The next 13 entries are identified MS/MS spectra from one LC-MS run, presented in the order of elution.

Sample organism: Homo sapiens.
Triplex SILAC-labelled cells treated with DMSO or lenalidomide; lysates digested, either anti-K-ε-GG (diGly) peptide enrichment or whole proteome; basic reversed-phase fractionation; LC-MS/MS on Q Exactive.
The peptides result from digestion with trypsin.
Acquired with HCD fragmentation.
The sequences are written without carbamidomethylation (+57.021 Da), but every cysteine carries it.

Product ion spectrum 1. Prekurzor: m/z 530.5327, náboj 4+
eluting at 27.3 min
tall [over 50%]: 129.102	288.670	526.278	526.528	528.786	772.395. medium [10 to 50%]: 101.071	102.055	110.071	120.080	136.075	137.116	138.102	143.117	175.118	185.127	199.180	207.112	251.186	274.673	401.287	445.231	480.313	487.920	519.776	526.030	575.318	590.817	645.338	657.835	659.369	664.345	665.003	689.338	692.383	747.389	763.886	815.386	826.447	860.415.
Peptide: RKGPHCERPLTQEELLR
Probability: 0.90
Runners-up: none close
Formula: C89H151N31O27S | Precursor mass error: -4.7 ppm | Bond coverage: 6 of 16 | Taxon: Homo sapiens
Annotated peaks: 101.07: Q immonium, 102.06: E immonium, 110.07: H immonium, 175.12: y1, 288.67: b5(2+), 401.29: y3, 445.23: y14(4+), 526.03: p-18(4+), 526.28: p-17(4+), 526.53: p-17(4+) iso1, 659.37: y5, 692.38: y11(2+), 763.89: y12-17(2+), 772.40: y12(2+)

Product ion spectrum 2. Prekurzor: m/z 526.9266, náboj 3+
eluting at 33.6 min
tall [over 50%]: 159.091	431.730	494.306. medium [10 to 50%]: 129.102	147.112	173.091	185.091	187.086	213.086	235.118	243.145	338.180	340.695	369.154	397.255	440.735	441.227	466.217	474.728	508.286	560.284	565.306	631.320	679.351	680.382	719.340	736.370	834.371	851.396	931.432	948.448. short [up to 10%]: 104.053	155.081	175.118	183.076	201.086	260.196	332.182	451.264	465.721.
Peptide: NKVSMAPDGNGGLYR
Probability: 0.99
Runners-up: none close
Formula: C66H107N21O22S | Precursor mass error: -2.6 ppm | Bond coverage: 11 of 14 | Taxon: Homo sapiens
Annotated peaks: 104.05: M immonium, 175.12: y1, 185.09: int PD-28, 213.09: int PD, 243.15: b2, 338.18: y2, 451.26: y3, 465.72: y9-18(2+), 466.22: y9-17(2+), 474.73: y9(2+), 508.29: y4, 560.28: b5, 565.31: y5, 631.32: b6, 679.35: y6, 719.34: y7-17, 736.37: y7, 834.37: y8-17, 851.40: y8, 948.45: y9

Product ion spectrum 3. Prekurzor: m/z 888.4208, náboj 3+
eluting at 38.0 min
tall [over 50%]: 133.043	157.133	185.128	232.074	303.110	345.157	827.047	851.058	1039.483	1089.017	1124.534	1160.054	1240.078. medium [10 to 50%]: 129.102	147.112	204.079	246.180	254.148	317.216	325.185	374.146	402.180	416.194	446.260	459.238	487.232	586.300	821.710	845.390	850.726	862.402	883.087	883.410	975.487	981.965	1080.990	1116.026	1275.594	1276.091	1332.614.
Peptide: IACAAVDCVKDKNQDLCQQEAVK
Probability: 0.99
Runners-up: none close
Formula: C108H183N33O39S3 | Precursor mass error: -4.0 ppm | Bond coverage: 14 of 22 | Taxon: Homo sapiens
Annotated peaks: 129.10: y1-18, 133.04: C(cam) immonium, 147.11: y1, 157.13: a2, 185.13: b2, 204.08: int AC-28, 232.07: int AC, 246.18: y2, 303.11: int ACA, 317.22: y3, 345.16: b3, 374.15: int ACAA, 402.18: int LCQ, 416.19: b4, 446.26: y4, 459.24: a5, 487.23: b5, 586.30: b6, 827.05: y21(3+), 850.73: y22(3+), 851.06: y22(3+) iso1, 862.40: y7, 975.49: y8, 981.97: y16(2+), 1039.48: y17(2+), 1089.02: y18(2+), 1116.03: y19-17(2+), 1124.53: y19(2+), 1160.05: y20(2+), 1240.08: y21(2+), 1275.59: y22(2+), 1276.09: y22(2+) iso1, 1332.61: y11

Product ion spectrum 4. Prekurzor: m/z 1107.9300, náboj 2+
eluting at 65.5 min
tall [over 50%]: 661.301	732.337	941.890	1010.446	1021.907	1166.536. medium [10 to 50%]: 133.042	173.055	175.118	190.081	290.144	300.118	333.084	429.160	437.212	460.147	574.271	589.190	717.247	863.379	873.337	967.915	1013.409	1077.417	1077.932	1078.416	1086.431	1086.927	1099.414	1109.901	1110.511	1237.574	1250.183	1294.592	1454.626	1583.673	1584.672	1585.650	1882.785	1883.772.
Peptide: [+43.0058]-ECPSDECGAGVFMASHFDR
Probability: 0.99
Runners-up: none close
Formula: C90H131N27O33S3 | Precursor mass error: -5.0 ppm | Bond coverage: 15 of 18 | Taxon: Homo sapiens
Annotated peaks: 133.04: C(cam) immonium, 173.06: b1, 175.12: y1, 290.14: y2, 300.12: int PSD, 333.08: b2, 429.16: int PSDE, 437.21: y3, 460.15: int CPSD, 574.27: y4, 589.19: int PSDEC, 661.30: y5, 732.34: y6, 863.38: y7, 941.89: y17(2+), 1010.45: y8, 1021.91: y18(2+), 1099.41: p-17(2+), 1166.54: y10, 1237.57: y11, 1294.59: y12, 1454.63: y13, 1583.67: y14, 1584.67: y14 iso1, 1882.79: y17

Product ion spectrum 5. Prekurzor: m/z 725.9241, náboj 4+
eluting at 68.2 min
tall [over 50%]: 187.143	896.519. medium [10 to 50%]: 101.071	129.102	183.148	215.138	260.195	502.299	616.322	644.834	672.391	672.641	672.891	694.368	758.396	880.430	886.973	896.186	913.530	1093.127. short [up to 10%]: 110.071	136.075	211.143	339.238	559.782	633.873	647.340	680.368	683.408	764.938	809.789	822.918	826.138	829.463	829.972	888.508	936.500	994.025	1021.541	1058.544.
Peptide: TIPIKYPLKEIVVIHQDPEALKDIK
Probability: 0.90
Runners-up: none close
Formula: C136H226N32O37 | Precursor mass error: -3.9 ppm | Bond coverage: 6 of 24 | Taxon: Homo sapiens
Annotated peaks: 101.07: Q immonium, 110.07: H immonium, 129.10: y1-18, 136.08: Y immonium, 183.15: int IP-28, 187.14: a2, 211.14: int IP, 215.14: b2, 260.20: y2, 339.24: int PIK, 502.30: int PIKY, 647.34: y11(2+), 672.39: y23(4+), 672.64: y23(4+) iso1, 672.89: y23(4+) iso2, 826.14: y21(3+), 896.19: y23(3+), 896.52: y23(3+) iso1, 913.53: y8, 1093.13: y19(2+)

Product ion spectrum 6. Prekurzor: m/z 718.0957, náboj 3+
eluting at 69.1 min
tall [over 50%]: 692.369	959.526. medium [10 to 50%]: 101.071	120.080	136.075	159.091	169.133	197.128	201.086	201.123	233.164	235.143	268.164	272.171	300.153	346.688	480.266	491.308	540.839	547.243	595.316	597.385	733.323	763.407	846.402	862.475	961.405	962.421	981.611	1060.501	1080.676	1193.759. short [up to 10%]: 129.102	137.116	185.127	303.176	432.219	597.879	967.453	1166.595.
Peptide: KKAVLQALEVLPVAPPPEPR
Probability: 0.90
Runners-up: none close
Formula: C100H170N26O26 | Precursor mass error: -5.9 ppm | Bond coverage: 9 of 19 | Taxon: Homo sapiens
Annotated peaks: 101.07: Q immonium, 129.10: b2(2+), 169.13: int PV-28, 185.13: int AL, 197.13: int PV, 268.16: int PVA, 272.17: y2, 346.69: y6(2+), 480.27: y9(2+), 491.31: b9(2+), 540.84: b10(2+), 595.32: y5, 597.39: b11(2+), 692.37: y6, 763.41: y7, 862.48: y8, 959.53: y9, 981.61: b9, 1080.68: b10, 1193.76: b11

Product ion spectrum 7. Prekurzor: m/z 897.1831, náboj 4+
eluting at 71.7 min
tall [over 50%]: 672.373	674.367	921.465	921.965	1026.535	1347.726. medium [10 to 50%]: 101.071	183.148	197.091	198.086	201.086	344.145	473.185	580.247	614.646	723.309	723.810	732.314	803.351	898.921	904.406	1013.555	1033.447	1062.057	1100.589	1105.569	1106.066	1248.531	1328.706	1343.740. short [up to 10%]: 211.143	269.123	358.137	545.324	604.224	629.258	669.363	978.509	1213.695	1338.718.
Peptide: [+42.0106]-TAEEMKATESGAQSAPLPMEGVDISPKQDEGVLK
Probability: 0.99
Runners-up: none close
Formula: C151H249N39O57S2 | Precursor mass error: -5.4 ppm | Bond coverage: 17 of 33 | Taxon: Homo sapiens
Annotated peaks: 101.07: Q immonium, 183.15: int PL-28, 197.09: b2-18, 201.09: int AE, 211.14: int PL, 344.15: b3, 473.19: b4, 545.32: y5, 580.25: b11-18(2+), 604.22: b5, 614.65: y17(3+), 629.26: int PMEGVD, 723.31: b14-18(2+), 723.81: b14-17(2+), 732.31: b6, 803.35: b7, 904.41: b8, 921.47: y17(2+), 921.97: y17(2+) iso1, 1013.56: y9, 1026.54: y19(2+), 1033.45: b9, 1062.06: y20(2+), 1100.59: y10, 1105.57: y21(2+), 1106.07: y21(2+) iso1, 1213.70: y11, 1248.53: b12, 1328.71: y12

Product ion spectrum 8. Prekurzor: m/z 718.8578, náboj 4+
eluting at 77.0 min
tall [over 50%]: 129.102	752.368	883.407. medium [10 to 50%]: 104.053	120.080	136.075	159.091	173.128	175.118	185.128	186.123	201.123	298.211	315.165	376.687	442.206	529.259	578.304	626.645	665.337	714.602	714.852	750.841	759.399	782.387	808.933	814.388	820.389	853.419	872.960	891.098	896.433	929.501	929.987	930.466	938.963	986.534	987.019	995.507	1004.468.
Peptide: GKEVDNFVDKLKSEGETIMSSSMGKR
Probability: 0.90
Runners-up: none close
Formula: C120H202N34O43S2 | Precursor mass error: -3.0 ppm | Bond coverage: 11 of 25 | Taxon: Homo sapiens
Annotated peaks: 104.05: M immonium, 120.08: F immonium, 175.12: y1, 186.12: b2, 315.17: b3, 376.69: y7(2+), 442.21: y8(2+), 529.26: b5, 578.30: y5, 665.34: y6, 714.60: p-17(4+), 714.85: p-17(4+) iso1, 752.37: y7, 814.39: y15(2+), 853.42: y23(3+), 883.41: y8, 896.43: y24(3+), 938.96: b17(2+), 995.51: b18(2+), 1004.47: b9

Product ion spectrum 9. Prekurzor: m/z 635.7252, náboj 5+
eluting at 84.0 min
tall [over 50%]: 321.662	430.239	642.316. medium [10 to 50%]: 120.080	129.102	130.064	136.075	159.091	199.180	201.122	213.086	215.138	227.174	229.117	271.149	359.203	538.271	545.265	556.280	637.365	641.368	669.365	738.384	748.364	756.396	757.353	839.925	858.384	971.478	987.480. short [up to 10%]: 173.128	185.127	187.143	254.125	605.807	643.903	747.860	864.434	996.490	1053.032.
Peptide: NRPTSISWDGLDSGKLYTLVLTDPDAPSR
Probability: 0.99
Runners-up: none close
Formula: C139H220N38O47 | Precursor mass error: -3.0 ppm | Bond coverage: 13 of 28 | Taxon: Homo sapiens
Annotated peaks: 136.08: Y immonium, 159.09: W immonium, 173.13: int SI-28, 187.14: int TL-28, 201.12: int SI, 213.09: int DP, 215.14: int TL, 229.12: int LD, 254.13: b2-17, 271.15: b2, 321.66: y6(2+), 359.20: y3, 430.24: y4, 538.27: b5-18, 545.27: y5, 556.28: b5, 641.37: a6, 642.32: y6, 669.37: b6, 738.38: b7-18, 756.40: b7, 858.38: y8, 864.43: b16(2+), 971.48: y9, 987.48: b18-18(2+), 996.49: b18(2+), 1053.03: b19(2+)

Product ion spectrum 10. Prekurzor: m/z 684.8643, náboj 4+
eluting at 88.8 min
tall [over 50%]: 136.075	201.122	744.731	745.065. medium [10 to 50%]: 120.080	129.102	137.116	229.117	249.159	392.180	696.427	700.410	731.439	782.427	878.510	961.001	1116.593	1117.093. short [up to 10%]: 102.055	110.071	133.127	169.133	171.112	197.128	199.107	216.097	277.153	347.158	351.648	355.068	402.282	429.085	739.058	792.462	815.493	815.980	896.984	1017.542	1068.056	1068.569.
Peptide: DLYLPTIEDIKDEANKFTIDKVR
Probability: 0.90
Runners-up: none close
Formula: C123H198N30O40 | Precursor mass error: -3.7 ppm | Bond coverage: 9 of 22 | Taxon: Homo sapiens
Annotated peaks: 102.06: E immonium, 120.08: F immonium, 136.08: Y immonium, 171.11: int PT-28, 199.11: int PT, 201.12: a2, 229.12: b2, 249.16: int LY-28, 277.15: int LY, 392.18: b3, 402.28: y3, 731.44: y6, 744.73: y19(3+), 745.07: y19(3+) iso1, 782.43: y13(2+), 878.51: y7, 961.00: y16(2+), 1017.54: y17(2+), 1116.59: y19(2+), 1117.09: y19(2+) iso1

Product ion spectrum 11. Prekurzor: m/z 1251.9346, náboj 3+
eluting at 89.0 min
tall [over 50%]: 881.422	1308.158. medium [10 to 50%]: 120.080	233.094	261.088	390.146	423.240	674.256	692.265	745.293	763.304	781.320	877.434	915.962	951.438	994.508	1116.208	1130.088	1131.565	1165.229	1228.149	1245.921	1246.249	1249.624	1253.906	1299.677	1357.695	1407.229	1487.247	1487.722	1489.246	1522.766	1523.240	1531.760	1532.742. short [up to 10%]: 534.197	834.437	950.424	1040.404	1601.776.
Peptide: EMFGSGTACVVCPVSDILYKGETIHIPTM[+15.9949]ENGPK
Probability: 0.90
Runners-up: none close
Formula: C162H257N41O53S4 | Precursor mass error: +7.0 ppm | Bond coverage: 11 of 33 | Taxon: Homo sapiens
Annotated peaks: 120.08: F immonium, 233.09: a2, 261.09: b2, 390.15: b3-18, 534.20: b5-18, 692.27: b7-18, 763.30: b8-18, 781.32: b8, 834.44: y15(2+), 915.96: y16(2+), 1040.40: b10, 1130.09: y20(2+), 1228.15: y22(2+), 1245.92: p-18(3+), 1246.25: p-17(3+), 1308.16: y23(2+), 1357.70: y24(2+), 1407.23: y25(2+), 1487.25: y26(2+), 1522.77: y27(2+), 1523.24: b28-18(2+), 1601.78: y29(2+)

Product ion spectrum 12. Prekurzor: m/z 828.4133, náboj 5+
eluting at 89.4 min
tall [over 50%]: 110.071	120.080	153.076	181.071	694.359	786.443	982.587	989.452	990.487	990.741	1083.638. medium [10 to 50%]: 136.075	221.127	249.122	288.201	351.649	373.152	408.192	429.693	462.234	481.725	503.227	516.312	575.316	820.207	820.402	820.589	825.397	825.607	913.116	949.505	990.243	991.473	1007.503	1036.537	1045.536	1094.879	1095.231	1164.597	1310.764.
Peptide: [+43.0058]-HPDSHQLFIGNLPHEVDKSELKDFFQSYGNVVELR
Probability: 0.90
Runners-up: none close
Formula: C186H277N51O57 | Precursor mass error: -1.0 ppm | Bond coverage: 11 of 34 | Taxon: Homo sapiens
Annotated peaks: 110.07: H immonium, 120.08: F immonium, 136.08: Y immonium, 153.08: a1, 181.07: b1, 288.20: y2, 373.15: b6(2+), 429.69: b7(2+), 503.23: b8(2+), 516.31: y4, 786.44: y7, 949.51: y8, 1007.50: y26(3+), 1036.54: y9, 1164.60: y10

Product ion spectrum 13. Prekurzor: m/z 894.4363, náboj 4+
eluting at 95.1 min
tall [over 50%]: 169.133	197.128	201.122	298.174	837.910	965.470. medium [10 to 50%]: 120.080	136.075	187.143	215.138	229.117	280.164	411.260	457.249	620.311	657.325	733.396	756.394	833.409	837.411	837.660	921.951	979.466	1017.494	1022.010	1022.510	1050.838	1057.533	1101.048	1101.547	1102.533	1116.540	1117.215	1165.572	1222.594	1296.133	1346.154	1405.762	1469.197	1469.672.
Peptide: DIPVTIMDVFDQSALSTEAKEEMYKLYPNAR
Probability: 0.90
Runners-up: none close
Formula: C158H248N38O52S2 | Precursor mass error: -5.9 ppm | Bond coverage: 13 of 30 | Taxon: Homo sapiens
Annotated peaks: 120.08: F immonium, 136.08: Y immonium, 169.13: int PV-28, 187.14: int TI-28, 197.13: int PV, 201.12: a2, 215.14: int TI, 229.12: b2, 298.17: a3, 411.26: int IPVT, 457.25: y4, 620.31: y5, 657.33: int PVTIMD, 733.40: y6, 837.41: y29(4+), 837.66: y29(4+) iso1, 837.91: y29(4+) iso2, 921.95: y15(2+), 965.47: y16(2+), 979.47: y25(3+), 1022.01: y17(2+), 1022.51: y17(2+) iso1, 1050.84: y27(3+), 1057.53: y18(2+), 1101.05: y19(2+), 1101.55: y19(2+) iso1, 1222.59: y21(2+), 1296.13: y22(2+), 1469.20: b26-18(2+)